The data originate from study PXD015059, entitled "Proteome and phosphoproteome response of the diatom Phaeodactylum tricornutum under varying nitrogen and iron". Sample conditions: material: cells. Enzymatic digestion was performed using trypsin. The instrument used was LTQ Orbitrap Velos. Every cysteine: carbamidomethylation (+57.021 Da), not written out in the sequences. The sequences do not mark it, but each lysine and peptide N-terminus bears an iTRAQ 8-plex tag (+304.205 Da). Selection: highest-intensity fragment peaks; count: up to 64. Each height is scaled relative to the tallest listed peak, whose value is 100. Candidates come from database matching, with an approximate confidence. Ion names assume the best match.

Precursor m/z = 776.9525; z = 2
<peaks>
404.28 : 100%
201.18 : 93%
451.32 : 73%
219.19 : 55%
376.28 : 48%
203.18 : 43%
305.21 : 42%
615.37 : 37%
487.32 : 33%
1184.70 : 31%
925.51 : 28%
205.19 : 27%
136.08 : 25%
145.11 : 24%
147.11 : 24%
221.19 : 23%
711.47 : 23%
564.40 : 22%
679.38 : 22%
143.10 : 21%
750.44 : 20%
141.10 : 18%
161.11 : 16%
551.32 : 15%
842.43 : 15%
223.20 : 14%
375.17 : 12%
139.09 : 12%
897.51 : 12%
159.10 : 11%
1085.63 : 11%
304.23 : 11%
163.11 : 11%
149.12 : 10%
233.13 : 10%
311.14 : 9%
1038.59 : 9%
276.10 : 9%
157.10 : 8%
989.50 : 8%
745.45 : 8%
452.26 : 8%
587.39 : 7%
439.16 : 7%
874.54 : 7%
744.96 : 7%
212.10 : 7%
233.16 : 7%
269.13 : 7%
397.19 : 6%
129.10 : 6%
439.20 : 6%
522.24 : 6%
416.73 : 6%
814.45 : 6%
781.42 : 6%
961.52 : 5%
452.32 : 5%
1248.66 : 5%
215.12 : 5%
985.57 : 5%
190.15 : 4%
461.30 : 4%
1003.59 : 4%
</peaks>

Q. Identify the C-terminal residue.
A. Lysine, K.

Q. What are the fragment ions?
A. y1 (451.32), y2 (564.40), y3 (711.47), y4 (874.54), b1 (404.28), b2 (551.32), b3 (679.38), b4 (842.43), b5 (989.50), y5-NH3 (985.57), y6-CH4SO (1085.63), b2-CH4SO (487.32), b3-CH4SO (615.37), b5-CH4SO (925.51), b6-CH4SO (1038.59), a1 (376.28), precursor-CH4SO 2+ (744.96), internal M[+15.9949]QY (439.16), Y immonium (136.08), intact tag (305.21), precursor-CH4SO 2+ isotope (745.45)

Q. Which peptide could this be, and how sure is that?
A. VM[+15.9949]QYFIK, 99%